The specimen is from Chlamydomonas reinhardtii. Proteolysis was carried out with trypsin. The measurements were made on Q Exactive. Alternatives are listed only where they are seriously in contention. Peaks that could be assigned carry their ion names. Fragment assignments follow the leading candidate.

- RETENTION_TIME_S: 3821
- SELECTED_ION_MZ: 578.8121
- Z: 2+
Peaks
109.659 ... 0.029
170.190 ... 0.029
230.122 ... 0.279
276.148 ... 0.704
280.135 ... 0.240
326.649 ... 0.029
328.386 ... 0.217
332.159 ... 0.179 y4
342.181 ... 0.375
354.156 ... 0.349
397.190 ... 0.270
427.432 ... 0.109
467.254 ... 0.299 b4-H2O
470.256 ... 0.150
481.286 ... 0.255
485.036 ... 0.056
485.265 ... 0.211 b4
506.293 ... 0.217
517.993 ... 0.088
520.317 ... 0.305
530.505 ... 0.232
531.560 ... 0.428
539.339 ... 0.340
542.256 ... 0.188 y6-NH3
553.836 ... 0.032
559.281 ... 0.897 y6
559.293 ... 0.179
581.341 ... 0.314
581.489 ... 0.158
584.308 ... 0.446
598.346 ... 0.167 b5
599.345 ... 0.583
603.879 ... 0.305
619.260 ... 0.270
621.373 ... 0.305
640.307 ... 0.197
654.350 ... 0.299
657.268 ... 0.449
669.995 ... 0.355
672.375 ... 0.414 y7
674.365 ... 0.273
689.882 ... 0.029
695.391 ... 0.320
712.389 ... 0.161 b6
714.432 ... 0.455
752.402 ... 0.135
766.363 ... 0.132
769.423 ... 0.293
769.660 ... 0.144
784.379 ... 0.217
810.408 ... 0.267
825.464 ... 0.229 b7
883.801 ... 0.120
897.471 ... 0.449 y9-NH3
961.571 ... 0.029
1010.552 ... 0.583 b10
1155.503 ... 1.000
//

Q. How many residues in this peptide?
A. 11 residues.

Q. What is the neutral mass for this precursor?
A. (m/z − 1.00728) × 2 = 1155.610 Da.

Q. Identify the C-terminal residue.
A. The residue is glutamine (Q).

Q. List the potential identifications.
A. ELELINLGGAQ (95%)

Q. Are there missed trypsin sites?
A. None present.